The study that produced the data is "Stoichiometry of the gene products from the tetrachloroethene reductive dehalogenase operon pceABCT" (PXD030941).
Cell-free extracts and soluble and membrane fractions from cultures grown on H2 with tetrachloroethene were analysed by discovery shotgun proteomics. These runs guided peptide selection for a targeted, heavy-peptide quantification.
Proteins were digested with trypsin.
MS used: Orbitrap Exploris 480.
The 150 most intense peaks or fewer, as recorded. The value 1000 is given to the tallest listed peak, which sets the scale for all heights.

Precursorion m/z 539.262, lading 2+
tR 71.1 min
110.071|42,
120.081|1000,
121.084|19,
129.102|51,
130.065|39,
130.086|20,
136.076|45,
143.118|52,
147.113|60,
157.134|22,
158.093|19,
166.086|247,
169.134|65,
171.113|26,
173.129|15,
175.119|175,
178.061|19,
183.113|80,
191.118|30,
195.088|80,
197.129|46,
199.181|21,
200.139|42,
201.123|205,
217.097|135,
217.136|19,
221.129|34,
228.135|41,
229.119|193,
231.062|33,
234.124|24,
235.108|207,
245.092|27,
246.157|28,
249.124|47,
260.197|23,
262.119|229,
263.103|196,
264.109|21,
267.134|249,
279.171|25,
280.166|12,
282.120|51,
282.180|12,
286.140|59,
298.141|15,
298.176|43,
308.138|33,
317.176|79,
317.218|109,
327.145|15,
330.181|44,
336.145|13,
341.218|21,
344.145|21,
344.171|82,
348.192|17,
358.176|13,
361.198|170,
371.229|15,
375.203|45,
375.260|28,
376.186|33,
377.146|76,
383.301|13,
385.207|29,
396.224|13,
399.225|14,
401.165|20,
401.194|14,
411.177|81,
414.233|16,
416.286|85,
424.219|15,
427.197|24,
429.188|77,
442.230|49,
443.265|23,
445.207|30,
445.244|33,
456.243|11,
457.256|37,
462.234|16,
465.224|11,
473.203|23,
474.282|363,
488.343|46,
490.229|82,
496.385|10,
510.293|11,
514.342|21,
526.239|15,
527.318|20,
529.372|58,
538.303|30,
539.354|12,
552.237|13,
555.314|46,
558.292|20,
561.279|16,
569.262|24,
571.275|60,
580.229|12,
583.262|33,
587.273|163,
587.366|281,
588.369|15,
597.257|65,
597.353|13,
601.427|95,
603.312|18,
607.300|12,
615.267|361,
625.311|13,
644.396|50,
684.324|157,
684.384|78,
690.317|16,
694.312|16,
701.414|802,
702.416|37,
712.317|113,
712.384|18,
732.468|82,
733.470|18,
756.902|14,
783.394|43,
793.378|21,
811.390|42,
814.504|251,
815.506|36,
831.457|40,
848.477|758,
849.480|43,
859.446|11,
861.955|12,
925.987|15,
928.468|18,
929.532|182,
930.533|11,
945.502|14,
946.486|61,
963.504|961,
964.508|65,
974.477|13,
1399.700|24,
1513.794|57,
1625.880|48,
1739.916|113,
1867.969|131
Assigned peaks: 166.09 y1 +F, 267.13 y2 +T, 195.09 b2 +GH, 282.12 b3 +S, 429.19 b4 +F, 615.27 b5 +W, 308.14 b5^2, 712.32 b6 +P, 811.39 b7 +V, 249.12 y2-18, 348.19 y3-18, 445.24 y4-18, 411.18 b4-18, 597.26 b5-18, 694.31 b6-18, 793.38 b7-18, 401.19 a4, 587.27 a5, 684.32 a6, 783.39 a7, 280.17 int. PVT-18, 298.18 int. PVT, 110.07 imm(H), 120.08 imm(F), 121.08 imm(F) isotope
Leading candidate: GHSFWPVTF
Posterior probability: 99%
Lower-ranked matches: -
Observed mass: 1076.509 Da | Termini: one end was not made by the enzyme